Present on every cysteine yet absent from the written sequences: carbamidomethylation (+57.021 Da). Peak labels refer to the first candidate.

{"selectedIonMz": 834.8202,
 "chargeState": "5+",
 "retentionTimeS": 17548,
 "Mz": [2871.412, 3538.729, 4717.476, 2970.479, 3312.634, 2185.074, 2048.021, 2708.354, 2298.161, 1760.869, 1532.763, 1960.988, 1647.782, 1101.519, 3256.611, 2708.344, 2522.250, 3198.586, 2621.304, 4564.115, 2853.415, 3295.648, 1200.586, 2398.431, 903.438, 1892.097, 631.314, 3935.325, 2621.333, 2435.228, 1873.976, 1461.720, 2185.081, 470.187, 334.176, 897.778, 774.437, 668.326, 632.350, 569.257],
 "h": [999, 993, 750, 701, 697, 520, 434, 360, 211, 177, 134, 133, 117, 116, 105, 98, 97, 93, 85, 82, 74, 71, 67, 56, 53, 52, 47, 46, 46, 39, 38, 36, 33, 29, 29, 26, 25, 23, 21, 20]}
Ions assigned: y6 774.437, y10^2 631.314, y12 1461.720, y13 1532.763, y14 1647.782, y15 1760.869, y17 1960.988, y18 2048.021, y19 2185.081, y20 2298.161, y21 2435.228, y22 2522.250, y23 2621.333, y24 2708.354, y25 2871.412, y26 2970.479, y28 3198.586, y30 3312.634, y32 3538.729, b3 334.176, b11 1101.519, b12 1200.586, y25-H2O 2853.415, b25-NH3 2621.304, PEGGE internal 470.187, PEGGEV internal 569.257
Call: VAYLNAPEGGEVVYSVSHLHSSILDASIWGEDGRLICR
How sure: 99%
Elemental formula: C184H285N51O58S | Explained intensity: 75% | Backbone bonds with an ion: 21 of 37 | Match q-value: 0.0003 | Protein's organism: Physcomitrium patens | Residues the ladder does not order: V1-Y3, L4-A6, P7-E8, S22-I23, S27-I28, W29-D32, G33-R38

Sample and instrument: This sample is of Physcomitrium patens origin. Enzyme: trypsin. These spectra were measured on LTQ Orbitrap Velos.